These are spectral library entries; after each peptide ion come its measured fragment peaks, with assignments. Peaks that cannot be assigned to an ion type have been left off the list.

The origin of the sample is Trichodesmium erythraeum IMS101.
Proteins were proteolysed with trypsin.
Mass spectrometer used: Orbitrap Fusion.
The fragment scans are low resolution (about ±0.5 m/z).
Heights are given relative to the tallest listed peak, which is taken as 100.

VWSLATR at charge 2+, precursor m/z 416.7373
158.09 7 y1-NH3
159.11 17 immonium W
175.07 14 y1
258.08 21 a2 or y2-H2O
276.04 5 y2
286.12 6 b2
330.14 8 y3-NH3
347.18 6 y3
373.18 5 b3
460.25 16 y4
461.21 4 y4 isotope
547.28 100 y5
548.27 40 y5 isotope
716.35 5 y6-NH3
733.38 21 y6
734.33 12 y6 isotope
Match probability: 0.99

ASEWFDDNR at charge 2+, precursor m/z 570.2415
141.11 19 b2-H2O
175.15 31 y1
270.06 36 b3-H2O
287.99 16 b3
289.13 85 y2
404.15 27 y3
519.15 36 y4
666.24 100 y5
667.23 35 y5 isotope
852.28 57 y6
Match probability: 0.99

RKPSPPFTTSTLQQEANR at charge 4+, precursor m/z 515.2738
175.16 32 y1
235.16 23 b4(2+)
343.20 17 y3-NH3
360.19 39 y3
489.23 58 y4
506.69 29 b9(2+)
541.26 21 b10-H2O(2+)
550.26 19 b10(2+)
599.31 16 y5-H2O
601.22 35 b11(2+)
617.28 100 y5
618.27 26 y5 isotope
745.31 52 y6
Match probability: 0.99

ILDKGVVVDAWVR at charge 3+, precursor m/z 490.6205
159.06 34 immonium W
175.18 29 y1
199.23 33 a2
227.11 10 b2
274.15 36 y2
342.19 10 b3
443.22 8 y3-NH3
460.27 37 y3
461.26 8 y3 isotope
513.31 13 y4-H2O
531.31 87 y4
532.29 32 y4 isotope
565.28 13 y10(2+)
626.35 39 b6
627.32 16 b6 isotope
629.27 10 y5-NH3
646.27 100 y5
725.35 33 b7
726.34 8 b7 isotope
745.45 49 y6
746.40 19 y6 isotope
844.42 18 y7
845.43 11 y7 isotope
1000.48 20 y9
1001.46 12 y9 isotope
Match probability: 0.99

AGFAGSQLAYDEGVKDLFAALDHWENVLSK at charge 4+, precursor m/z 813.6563
129.08 27 b2
135.96 30 immonium Y
234.06 51 y2
276.12 100 b3
329.21 26 y3-H2O or b4-H2O
347.16 77 y3 or b4
446.27 35 y4
506.74 34 y8(2+)
689.42 46 y6
714.31 29 b8-H2O
817.03 28 y21(3+)
841.05 48 y22(3+)
875.42 48 y7
879.47 54 y15(2+)
943.95 28 y16(2+)
969.40 53 y26(3+) or b27(3+)
1012.49 44 y8
1021.45 42 y18(2+)
1086.49 30 y19(2+)
1127.56 27 y9
1144.06 49 y20(2+)
1225.07 31 y21(2+)
1240.57 36 y10
1261.03 89 y22(2+)
Match probability: 0.99